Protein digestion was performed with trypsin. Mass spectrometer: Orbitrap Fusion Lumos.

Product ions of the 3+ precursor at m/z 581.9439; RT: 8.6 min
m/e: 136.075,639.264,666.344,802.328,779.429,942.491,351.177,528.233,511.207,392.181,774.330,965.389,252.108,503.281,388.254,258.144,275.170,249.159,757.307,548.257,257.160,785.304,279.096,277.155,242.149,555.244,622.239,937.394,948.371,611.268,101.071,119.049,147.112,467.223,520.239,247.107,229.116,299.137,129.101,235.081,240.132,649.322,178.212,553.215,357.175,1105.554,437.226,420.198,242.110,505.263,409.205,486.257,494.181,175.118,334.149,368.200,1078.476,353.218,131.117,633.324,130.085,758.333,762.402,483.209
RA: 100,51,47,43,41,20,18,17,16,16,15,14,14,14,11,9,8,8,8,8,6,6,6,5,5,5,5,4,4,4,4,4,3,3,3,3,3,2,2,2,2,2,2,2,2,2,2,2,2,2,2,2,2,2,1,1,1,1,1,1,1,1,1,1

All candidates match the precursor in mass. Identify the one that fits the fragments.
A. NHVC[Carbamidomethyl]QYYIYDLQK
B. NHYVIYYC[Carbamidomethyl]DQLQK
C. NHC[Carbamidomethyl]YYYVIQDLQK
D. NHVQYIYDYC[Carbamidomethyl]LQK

A, i.e. NHVC[Carbamidomethyl]QYYIYDLQK. Matched b and y ions stand at 15 for A, 4 for B, 5 for C and 5 for D.

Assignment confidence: 99%
Fragment matches:
- 101.071: Imm-Q
- 129.101: y_1-H2O
- 130.085: y_1-NH3
- 136.075: Imm-Y
- 147.112: y_1
- 229.116: internal-DL
- 235.081: b_2-NH3
- 242.149: internal-LQ
- 249.159: internal-YI-CO
- 252.108: b_2
- 257.160: y_2-H2O
- 258.144: y_2-NH3
- 275.170: y_2
- 277.155: internal-YI
- 279.096: internal-YD
- 334.149: b_3-NH3
- 351.177: b_3
- 357.175: internal-DLQ
- 388.254: y_3
- 392.181: internal-IYD
- 483.209: a_4
- 486.257: y_4-NH3
- 494.181: b_4-NH3
- 503.281: y_4
- 505.263: internal-IYDL
- 511.207: b_4
- 520.239: internal-YDLQ
- 555.244: internal-YIYD
- 611.268: a_5
- 622.239: b_5-NH3
- 639.264: b_5
- 649.322: y_5-NH3
- 666.344: y_5
- 762.402: y_6-NH3
- 774.330: a_6
- 779.429: y_6
- 785.304: b_6-NH3
- 802.328: b_6
- 937.394: a_7
- 942.491: y_7
- 948.371: b_7-NH3
- 965.389: b_7
- 1078.476: b_8
- 1105.554: y_8